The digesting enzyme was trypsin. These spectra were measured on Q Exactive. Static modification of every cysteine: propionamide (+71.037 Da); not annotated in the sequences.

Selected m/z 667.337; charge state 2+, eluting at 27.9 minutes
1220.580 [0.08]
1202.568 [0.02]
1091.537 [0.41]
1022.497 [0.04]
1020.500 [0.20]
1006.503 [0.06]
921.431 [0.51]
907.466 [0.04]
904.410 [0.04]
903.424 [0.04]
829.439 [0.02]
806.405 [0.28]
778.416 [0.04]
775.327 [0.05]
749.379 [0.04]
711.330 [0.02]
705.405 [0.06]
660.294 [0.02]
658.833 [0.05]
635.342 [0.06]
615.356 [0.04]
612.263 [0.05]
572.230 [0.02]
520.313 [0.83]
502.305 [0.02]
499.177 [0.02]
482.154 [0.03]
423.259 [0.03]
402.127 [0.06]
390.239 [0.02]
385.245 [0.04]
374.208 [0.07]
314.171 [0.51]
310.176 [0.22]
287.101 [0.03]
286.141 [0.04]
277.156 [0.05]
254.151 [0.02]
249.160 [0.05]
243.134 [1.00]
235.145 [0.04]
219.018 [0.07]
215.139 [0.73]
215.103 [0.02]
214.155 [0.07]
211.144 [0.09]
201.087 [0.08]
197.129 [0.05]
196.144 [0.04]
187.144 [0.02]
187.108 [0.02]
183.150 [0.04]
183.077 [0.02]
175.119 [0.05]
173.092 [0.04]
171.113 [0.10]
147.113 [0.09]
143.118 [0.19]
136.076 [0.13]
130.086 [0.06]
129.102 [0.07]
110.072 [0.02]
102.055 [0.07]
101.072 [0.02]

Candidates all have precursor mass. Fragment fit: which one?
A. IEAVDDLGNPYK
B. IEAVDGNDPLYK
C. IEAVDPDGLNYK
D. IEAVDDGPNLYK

Choice B, IEAVDGNDPLYK. Matched b and y ions per candidate: 9 for A, 13 for B, 9 for C and 10 for D.

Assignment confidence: 0.99
Annotation: 147.113 [y1]; 310.176 [y2]; 423.259 [y3]; 520.313 [y4]; 635.342 [y5]; 749.379 [y6]; 806.405 [y7]; 921.431 [y8]; 1020.500 [y9]; 1091.537 [y10]; 1220.580 [y11]; 243.134 [b2]; 314.171 [b3]; 129.102 [y1-H2O]; 130.086 [y1-NH3]; 502.305 [y4-H2O]; 903.424 [y8-H2O]; 904.410 [y8-NH3]; 1202.568 [y11-H2O]; 215.139 [a2]; 143.118 [internal AV-CO]; 171.113 [internal AV]; 173.092 [internal EA-CO]; 183.077 [internal EA-H2O]; 183.150 [internal PL-CO]; 187.108 [internal VD-CO]; 201.087 [internal EA]; 211.144 [internal PL]; 215.103 [internal VD]; 249.160 [internal LY-CO]; 277.156 [internal LY]; 286.141 [internal AVD]; 287.101 [internal DGN]; 374.208 [internal PLY]; 402.127 [internal DGND]; 102.055 [imm. E]; 136.076 [imm. Y]
Likely co-fragmented peptide: QIADEYQQALR (2+), giving 175.119 [y1]; 615.356 [y5]; 778.416 [y6]; 907.466 [y7]; 1022.497 [y8]